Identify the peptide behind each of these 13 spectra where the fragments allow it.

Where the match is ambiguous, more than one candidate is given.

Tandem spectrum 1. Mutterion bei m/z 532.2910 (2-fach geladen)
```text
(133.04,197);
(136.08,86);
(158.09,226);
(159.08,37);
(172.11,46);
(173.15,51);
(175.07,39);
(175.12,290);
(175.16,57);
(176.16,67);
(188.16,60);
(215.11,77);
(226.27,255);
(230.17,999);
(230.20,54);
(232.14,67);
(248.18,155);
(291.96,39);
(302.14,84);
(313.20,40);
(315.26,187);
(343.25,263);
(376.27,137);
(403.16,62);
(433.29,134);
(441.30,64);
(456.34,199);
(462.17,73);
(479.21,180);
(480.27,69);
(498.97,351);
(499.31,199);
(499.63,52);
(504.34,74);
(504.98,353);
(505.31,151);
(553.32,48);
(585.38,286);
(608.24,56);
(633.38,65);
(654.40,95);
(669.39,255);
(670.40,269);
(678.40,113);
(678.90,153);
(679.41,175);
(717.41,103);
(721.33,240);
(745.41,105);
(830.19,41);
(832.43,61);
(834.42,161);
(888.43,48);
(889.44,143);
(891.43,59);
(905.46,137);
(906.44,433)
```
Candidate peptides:
1. [+229.1629]-LLEC[+57.0215]SGR	90%
Calculated monoisotopic mass: 1062.5695 Da | Explained intensity: 41% | Order taken from the database: none
Ion assignments:
```text
(133.04,197) [imm(C(cam))];
(136.08,86) [n/a];
(158.09,226) [y1-NH3];
(159.08,37) [n/a];
(172.11,46) [n/a];
(173.15,51) [n/a];
(175.07,39) [n/a];
(175.12,290) [y1];
(175.16,57) [n/a];
(176.16,67) [n/a];
(188.16,60) [n/a];
(215.11,77) [y2-NH3];
(226.27,255) [n/a];
(230.17,999) [tag ion];
(230.20,54) [n/a];
(232.14,67) [y2];
(248.18,155) [n/a];
(291.96,39) [n/a];
(302.14,84) [y3-NH3];
(313.20,40) [n/a];
(315.26,187) [a1];
(343.25,263) [b1];
(376.27,137) [n/a];
(403.16,62) [internal-LEC[+57.0215]];
(433.29,134) [n/a];
(441.30,64) [n/a];
(456.34,199) [b2];
(462.17,73) [y4-NH3];
(479.21,180) [n/a];
(480.27,69) [n/a];
(498.97,351) [n/a];
(499.31,199) [n/a];
(499.63,52) [n/a];
(504.34,74) [n/a];
(504.98,353) [n/a];
(505.31,151) [n/a];
(553.32,48) [n/a];
(585.38,286) [b3];
(608.24,56) [y5];
(633.38,65) [n/a];
(654.40,95) [n/a];
(669.39,255) [n/a];
(670.40,269) [n/a];
(678.40,113) [n/a];
(678.90,153) [n/a];
(679.41,175) [n/a];
(717.41,103) [a4];
(721.33,240) [y6];
(745.41,105) [b4];
(830.19,41) [n/a];
(832.43,61) [n/a];
(834.42,161) [n/a];
(888.43,48) [n/a];
(889.44,143) [n/a];
(891.43,59) [n/a];
(905.46,137) [n/a];
(906.44,433) [n/a]
```

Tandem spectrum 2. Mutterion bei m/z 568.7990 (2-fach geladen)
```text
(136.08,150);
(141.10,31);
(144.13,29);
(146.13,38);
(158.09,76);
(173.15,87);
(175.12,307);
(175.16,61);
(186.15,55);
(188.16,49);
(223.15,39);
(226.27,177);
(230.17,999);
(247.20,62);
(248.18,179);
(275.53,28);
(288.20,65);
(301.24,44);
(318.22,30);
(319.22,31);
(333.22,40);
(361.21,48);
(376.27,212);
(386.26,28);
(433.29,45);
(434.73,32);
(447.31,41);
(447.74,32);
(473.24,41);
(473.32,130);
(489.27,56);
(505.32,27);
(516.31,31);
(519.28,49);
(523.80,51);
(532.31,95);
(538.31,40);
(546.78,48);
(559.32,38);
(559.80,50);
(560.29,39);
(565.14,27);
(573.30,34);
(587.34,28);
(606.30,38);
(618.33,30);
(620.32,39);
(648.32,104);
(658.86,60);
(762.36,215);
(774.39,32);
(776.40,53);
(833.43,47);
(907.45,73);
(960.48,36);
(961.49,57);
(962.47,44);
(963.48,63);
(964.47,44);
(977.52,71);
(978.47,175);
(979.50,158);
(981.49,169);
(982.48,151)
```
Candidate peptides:
1. [+229.1629]-MTGENVTR	55%
Ion assignments:
```text
(136.08,150) [n/a];
(141.10,31) [n/a];
(144.13,29) [n/a];
(146.13,38) [n/a];
(158.09,76) [y1-NH3];
(173.15,87) [n/a];
(175.12,307) [y1];
(175.16,61) [n/a];
(186.15,55) [n/a];
(188.16,49) [n/a];
(223.15,39) [n/a];
(226.27,177) [n/a];
(230.17,999) [tag ion];
(247.20,62) [n/a];
(248.18,179) [n/a];
(275.53,28) [n/a];
(288.20,65) [n/a];
(301.24,44) [n/a];
(318.22,30) [n/a];
(319.22,31) [n/a];
(333.22,40) [a1];
(361.21,48) [b1];
(376.27,212) [n/a];
(386.26,28) [n/a];
(433.29,45) [n/a];
(434.73,32) [n/a];
(447.31,41) [n/a];
(447.74,32) [n/a];
(473.24,41) [n/a];
(473.32,130) [n/a];
(489.27,56) [y4];
(505.32,27) [n/a];
(516.31,31) [n/a];
(519.28,49) [b3];
(523.80,51) [n/a];
(532.31,95) [n/a];
(538.31,40) [n/a];
(546.78,48) [n/a];
(559.32,38) [n/a];
(559.80,50) [p-H2O(2+)];
(560.29,39) [p-NH3(2+)];
(565.14,27) [n/a];
(573.30,34) [n/a];
(587.34,28) [n/a];
(606.30,38) [n/a];
(618.33,30) [y5];
(620.32,39) [a4];
(648.32,104) [b4];
(658.86,60) [n/a];
(762.36,215) [b5];
(774.39,32) [n/a];
(776.40,53) [y7];
(833.43,47) [n/a];
(907.45,73) [n/a];
(960.48,36) [n/a];
(961.49,57) [n/a];
(962.47,44) [b7];
(963.48,63) [n/a];
(964.47,44) [n/a];
(977.52,71) [n/a];
(978.47,175) [n/a];
(979.50,158) [n/a];
(981.49,169) [n/a];
(982.48,151) [n/a]
```

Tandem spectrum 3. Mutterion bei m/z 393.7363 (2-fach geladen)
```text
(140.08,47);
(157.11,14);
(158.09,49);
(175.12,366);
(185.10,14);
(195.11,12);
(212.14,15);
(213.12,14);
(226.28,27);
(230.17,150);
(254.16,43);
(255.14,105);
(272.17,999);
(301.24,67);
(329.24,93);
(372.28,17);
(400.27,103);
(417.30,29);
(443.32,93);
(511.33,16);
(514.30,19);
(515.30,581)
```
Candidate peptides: no confident match

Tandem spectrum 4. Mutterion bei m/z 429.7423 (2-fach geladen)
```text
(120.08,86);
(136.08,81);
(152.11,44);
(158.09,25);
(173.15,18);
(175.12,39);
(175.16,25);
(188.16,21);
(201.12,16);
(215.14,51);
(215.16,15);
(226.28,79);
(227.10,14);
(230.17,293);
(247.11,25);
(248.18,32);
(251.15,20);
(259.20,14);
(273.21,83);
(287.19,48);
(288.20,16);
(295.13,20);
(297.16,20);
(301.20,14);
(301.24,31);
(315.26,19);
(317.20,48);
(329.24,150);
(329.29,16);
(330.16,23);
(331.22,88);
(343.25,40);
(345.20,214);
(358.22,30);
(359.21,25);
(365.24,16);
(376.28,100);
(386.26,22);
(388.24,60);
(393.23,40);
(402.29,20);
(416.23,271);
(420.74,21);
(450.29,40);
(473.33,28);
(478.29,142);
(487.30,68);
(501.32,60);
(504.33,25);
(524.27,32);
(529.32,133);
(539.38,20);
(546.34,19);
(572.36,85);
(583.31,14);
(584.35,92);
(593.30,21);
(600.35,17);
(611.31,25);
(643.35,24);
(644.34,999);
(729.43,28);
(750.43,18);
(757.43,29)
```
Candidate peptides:
1. [+42.0106]-SGEVRLR	30%
Ion assignments:
```text
(120.08,86) [n/a];
(136.08,81) [n/a];
(152.11,44) [n/a];
(158.09,25) [y1-NH3];
(173.15,18) [n/a];
(175.12,39) [y1];
(175.16,25) [n/a];
(188.16,21) [n/a];
(201.12,16) [n/a];
(215.14,51) [n/a];
(215.16,15) [n/a];
(226.28,79) [n/a];
(227.10,14) [n/a];
(230.17,293) [n/a];
(247.11,25) [n/a];
(248.18,32) [n/a];
(251.15,20) [n/a];
(259.20,14) [n/a];
(273.21,83) [n/a];
(287.19,48) [n/a];
(288.20,16) [y2];
(295.13,20) [n/a];
(297.16,20) [n/a];
(301.20,14) [n/a];
(301.24,31) [n/a];
(315.26,19) [n/a];
(317.20,48) [n/a];
(329.24,150) [n/a];
(329.29,16) [n/a];
(330.16,23) [n/a];
(331.22,88) [n/a];
(343.25,40) [n/a];
(345.20,214) [n/a];
(358.22,30) [n/a];
(359.21,25) [n/a];
(365.24,16) [n/a];
(376.28,100) [n/a];
(386.26,22) [n/a];
(388.24,60) [n/a];
(393.23,40) [n/a];
(402.29,20) [n/a];
(416.23,271) [n/a];
(420.74,21) [p-H2O(2+)];
(450.29,40) [n/a];
(473.33,28) [n/a];
(478.29,142) [n/a];
(487.30,68) [n/a];
(501.32,60) [n/a];
(504.33,25) [n/a];
(524.27,32) [n/a];
(529.32,133) [n/a];
(539.38,20) [n/a];
(546.34,19) [n/a];
(572.36,85) [n/a];
(583.31,14) [n/a];
(584.35,92) [n/a];
(593.30,21) [n/a];
(600.35,17) [n/a];
(611.31,25) [n/a];
(643.35,24) [n/a];
(644.34,999) [n/a];
(729.43,28) [y6];
(750.43,18) [n/a];
(757.43,29) [n/a]
```

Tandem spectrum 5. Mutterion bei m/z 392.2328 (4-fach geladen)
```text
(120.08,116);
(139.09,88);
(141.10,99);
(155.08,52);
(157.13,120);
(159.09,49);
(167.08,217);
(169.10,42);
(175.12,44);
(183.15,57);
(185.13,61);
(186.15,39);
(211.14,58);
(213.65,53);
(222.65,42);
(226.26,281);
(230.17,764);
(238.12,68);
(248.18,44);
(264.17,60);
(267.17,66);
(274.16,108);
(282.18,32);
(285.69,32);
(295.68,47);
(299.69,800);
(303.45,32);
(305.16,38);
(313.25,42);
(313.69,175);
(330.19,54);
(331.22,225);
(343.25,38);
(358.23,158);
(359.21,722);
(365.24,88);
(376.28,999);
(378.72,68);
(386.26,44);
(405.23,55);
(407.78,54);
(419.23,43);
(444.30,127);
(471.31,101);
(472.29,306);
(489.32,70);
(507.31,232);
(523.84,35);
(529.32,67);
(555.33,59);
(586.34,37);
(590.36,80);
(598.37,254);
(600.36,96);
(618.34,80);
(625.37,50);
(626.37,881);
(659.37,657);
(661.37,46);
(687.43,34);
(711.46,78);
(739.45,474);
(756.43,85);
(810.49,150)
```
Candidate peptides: no reliable match

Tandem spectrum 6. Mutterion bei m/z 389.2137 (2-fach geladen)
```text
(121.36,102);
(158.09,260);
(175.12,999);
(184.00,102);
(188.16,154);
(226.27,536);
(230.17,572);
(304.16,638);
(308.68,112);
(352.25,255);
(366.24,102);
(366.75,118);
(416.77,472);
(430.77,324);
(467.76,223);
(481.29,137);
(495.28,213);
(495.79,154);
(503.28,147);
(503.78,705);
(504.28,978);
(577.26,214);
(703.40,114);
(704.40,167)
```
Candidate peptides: none found

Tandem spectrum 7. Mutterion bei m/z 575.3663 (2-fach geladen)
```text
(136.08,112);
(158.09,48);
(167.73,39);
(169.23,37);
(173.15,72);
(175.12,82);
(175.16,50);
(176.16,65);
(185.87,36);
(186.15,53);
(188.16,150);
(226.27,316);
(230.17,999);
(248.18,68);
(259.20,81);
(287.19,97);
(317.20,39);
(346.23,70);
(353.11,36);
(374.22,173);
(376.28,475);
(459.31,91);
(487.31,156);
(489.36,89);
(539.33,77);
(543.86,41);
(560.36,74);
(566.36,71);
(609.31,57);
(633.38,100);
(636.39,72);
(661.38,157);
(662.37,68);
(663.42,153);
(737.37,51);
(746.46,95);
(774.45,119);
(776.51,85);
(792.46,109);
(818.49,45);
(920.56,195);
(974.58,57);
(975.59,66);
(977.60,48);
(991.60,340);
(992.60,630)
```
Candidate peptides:
1. [+229.1629]-GSLSSLK[+229.1629]	60%
2. [+229.1629]-GSISSLK[+229.1629]	5%
Ion assignments under the best match:
```text
(136.08,112) [n/a];
(158.09,48) [n/a];
(167.73,39) [n/a];
(169.23,37) [n/a];
(173.15,72) [n/a];
(175.12,82) [n/a];
(175.16,50) [n/a];
(176.16,65) [n/a];
(185.87,36) [n/a];
(186.15,53) [n/a];
(188.16,150) [n/a];
(226.27,316) [n/a];
(230.17,999) [tag ion];
(248.18,68) [n/a];
(259.20,81) [a1];
(287.19,97) [b1];
(317.20,39) [n/a];
(346.23,70) [a2];
(353.11,36) [n/a];
(374.22,173) [b2];
(376.28,475) [y1];
(459.31,91) [a3];
(487.31,156) [b3];
(489.36,89) [y2];
(539.33,77) [n/a];
(543.86,41) [n/a];
(560.36,74) [n/a];
(566.36,71) [p-H2O(2+)];
(609.31,57) [n/a];
(633.38,100) [n/a];
(636.39,72) [n/a];
(661.38,157) [b5];
(662.37,68) [n/a];
(663.42,153) [y4];
(737.37,51) [n/a];
(746.46,95) [a6];
(774.45,119) [b6];
(776.51,85) [y5];
(792.46,109) [n/a];
(818.49,45) [n/a];
(920.56,195) [n/a];
(974.58,57) [n/a];
(975.59,66) [n/a];
(977.60,48) [n/a];
(991.60,340) [n/a];
(992.60,630) [n/a]
```

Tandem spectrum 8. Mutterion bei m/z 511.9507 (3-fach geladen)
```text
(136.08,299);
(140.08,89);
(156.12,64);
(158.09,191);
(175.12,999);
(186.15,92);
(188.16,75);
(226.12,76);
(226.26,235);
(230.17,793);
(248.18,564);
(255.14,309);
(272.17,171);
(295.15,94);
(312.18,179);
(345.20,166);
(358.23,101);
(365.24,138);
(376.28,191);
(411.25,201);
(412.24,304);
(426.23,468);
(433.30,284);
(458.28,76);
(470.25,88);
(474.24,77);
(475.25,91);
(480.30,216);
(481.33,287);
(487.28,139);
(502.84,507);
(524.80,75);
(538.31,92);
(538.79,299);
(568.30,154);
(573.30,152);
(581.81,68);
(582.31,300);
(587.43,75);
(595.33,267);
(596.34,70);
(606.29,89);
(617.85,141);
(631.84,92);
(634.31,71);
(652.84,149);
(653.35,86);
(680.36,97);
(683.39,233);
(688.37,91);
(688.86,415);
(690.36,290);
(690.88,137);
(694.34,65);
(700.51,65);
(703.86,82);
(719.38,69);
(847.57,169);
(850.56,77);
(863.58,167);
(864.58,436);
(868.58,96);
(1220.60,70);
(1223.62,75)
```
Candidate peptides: none found

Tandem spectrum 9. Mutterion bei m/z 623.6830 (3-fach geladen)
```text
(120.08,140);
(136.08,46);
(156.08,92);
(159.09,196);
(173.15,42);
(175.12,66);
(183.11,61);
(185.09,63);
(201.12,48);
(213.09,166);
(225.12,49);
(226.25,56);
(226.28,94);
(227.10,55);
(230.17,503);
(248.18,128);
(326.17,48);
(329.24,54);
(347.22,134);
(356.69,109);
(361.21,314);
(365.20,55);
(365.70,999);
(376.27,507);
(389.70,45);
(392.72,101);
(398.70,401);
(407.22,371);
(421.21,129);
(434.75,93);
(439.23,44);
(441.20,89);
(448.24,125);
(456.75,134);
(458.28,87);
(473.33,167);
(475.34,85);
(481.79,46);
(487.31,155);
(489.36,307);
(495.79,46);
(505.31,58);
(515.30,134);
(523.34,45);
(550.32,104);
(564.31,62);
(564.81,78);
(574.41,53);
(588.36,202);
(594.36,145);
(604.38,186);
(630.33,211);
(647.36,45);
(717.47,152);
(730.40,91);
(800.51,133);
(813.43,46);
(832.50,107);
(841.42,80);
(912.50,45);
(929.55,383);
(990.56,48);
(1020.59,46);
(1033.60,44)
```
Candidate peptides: no reliable match

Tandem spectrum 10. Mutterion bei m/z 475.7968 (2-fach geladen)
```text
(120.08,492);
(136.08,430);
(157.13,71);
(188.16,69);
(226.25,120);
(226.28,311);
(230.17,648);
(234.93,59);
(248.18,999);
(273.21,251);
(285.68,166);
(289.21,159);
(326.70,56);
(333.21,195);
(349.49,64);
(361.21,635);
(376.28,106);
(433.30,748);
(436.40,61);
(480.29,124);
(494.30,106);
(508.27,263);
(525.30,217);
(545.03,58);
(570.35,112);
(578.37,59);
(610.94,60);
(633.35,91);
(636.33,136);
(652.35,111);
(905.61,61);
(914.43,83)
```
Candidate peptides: unidentified

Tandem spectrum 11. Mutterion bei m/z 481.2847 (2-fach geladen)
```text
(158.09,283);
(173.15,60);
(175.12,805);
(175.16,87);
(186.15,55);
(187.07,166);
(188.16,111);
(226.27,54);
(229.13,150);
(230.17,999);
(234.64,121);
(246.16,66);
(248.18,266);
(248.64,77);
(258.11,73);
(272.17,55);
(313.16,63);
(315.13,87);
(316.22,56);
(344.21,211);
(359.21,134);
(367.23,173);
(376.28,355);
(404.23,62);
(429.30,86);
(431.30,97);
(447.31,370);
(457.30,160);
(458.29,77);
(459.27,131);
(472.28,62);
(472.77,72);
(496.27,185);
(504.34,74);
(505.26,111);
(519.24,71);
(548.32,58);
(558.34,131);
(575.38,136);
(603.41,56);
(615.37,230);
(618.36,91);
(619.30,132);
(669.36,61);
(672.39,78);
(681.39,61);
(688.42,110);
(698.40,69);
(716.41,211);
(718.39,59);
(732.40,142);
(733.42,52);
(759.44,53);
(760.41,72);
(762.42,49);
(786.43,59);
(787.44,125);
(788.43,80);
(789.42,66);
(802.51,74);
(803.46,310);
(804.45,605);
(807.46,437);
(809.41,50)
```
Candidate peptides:
1. [+229.1629]-NLTGTAR	75%
Ion assignments:
```text
(158.09,283) [y1-NH3];
(173.15,60) [n/a];
(175.12,805) [y1];
(175.16,87) [n/a];
(186.15,55) [n/a];
(187.07,166) [n/a];
(188.16,111) [n/a];
(226.27,54) [n/a];
(229.13,150) [y2-NH3];
(230.17,999) [tag ion];
(234.64,121) [n/a];
(246.16,66) [y2];
(248.18,266) [n/a];
(248.64,77) [n/a];
(258.11,73) [n/a];
(272.17,55) [n/a];
(313.16,63) [n/a];
(315.13,87) [n/a];
(316.22,56) [a1];
(344.21,211) [b1];
(359.21,134) [n/a];
(367.23,173) [n/a];
(376.28,355) [n/a];
(404.23,62) [y4];
(429.30,86) [a2];
(431.30,97) [n/a];
(447.31,370) [n/a];
(457.30,160) [b2];
(458.29,77) [n/a];
(459.27,131) [n/a];
(472.28,62) [p-H2O(2+)];
(472.77,72) [p-NH3(2+)];
(496.27,185) [n/a];
(504.34,74) [n/a];
(505.26,111) [n/a];
(519.24,71) [n/a];
(548.32,58) [n/a];
(558.34,131) [b3];
(575.38,136) [n/a];
(603.41,56) [n/a];
(615.37,230) [b4];
(618.36,91) [y6];
(619.30,132) [n/a];
(669.36,61) [n/a];
(672.39,78) [n/a];
(681.39,61) [n/a];
(688.42,110) [a5];
(698.40,69) [b5-H2O];
(716.41,211) [b5];
(718.39,59) [n/a];
(732.40,142) [n/a];
(733.42,52) [n/a];
(759.44,53) [n/a];
(760.41,72) [n/a];
(762.42,49) [n/a];
(786.43,59) [n/a];
(787.44,125) [n/a];
(788.43,80) [n/a];
(789.42,66) [n/a];
(802.51,74) [n/a];
(803.46,310) [n/a];
(804.45,605) [n/a];
(807.46,437) [n/a];
(809.41,50) [n/a]
```

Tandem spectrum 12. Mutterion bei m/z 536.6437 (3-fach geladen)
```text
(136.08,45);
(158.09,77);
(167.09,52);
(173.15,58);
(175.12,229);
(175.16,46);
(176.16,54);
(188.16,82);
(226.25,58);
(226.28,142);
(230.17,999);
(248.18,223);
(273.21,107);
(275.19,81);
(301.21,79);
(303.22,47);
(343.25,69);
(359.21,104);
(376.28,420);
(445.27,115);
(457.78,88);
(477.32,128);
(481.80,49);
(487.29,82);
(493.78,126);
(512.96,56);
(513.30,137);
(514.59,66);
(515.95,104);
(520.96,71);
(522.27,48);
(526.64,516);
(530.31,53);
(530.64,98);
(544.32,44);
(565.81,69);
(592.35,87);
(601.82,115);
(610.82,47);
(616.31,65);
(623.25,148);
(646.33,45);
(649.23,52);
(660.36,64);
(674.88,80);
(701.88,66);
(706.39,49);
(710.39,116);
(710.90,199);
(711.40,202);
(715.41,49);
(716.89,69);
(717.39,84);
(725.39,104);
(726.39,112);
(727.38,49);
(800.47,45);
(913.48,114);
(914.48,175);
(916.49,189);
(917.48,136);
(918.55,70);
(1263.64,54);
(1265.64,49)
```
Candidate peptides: unknown

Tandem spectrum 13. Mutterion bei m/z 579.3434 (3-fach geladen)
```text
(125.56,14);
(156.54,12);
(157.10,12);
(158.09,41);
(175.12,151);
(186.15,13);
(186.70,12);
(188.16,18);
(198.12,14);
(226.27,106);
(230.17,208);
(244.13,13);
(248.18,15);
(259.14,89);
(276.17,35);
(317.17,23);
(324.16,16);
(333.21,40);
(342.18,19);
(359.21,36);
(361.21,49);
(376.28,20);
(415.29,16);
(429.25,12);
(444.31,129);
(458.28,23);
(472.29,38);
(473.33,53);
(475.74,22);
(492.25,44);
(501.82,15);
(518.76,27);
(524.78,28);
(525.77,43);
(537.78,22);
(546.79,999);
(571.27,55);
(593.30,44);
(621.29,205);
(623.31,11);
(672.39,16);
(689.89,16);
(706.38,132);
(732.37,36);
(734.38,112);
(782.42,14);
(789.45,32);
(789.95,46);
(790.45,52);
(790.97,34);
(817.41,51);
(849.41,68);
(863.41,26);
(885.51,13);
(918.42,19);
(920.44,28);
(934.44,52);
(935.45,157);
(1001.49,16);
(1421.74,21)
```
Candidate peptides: no peptide assigned

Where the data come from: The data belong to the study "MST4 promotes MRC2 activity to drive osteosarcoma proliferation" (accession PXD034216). organism=Homo sapiens. Conditions of this sample: strain: SaOS-2; material: osteosarcoma cells; tmt mix: MST4 overexpression and empty vector control, three replicates each. Digestion protease: trypsin. Spectra from Orbitrap Fusion, fragmentation method HCD.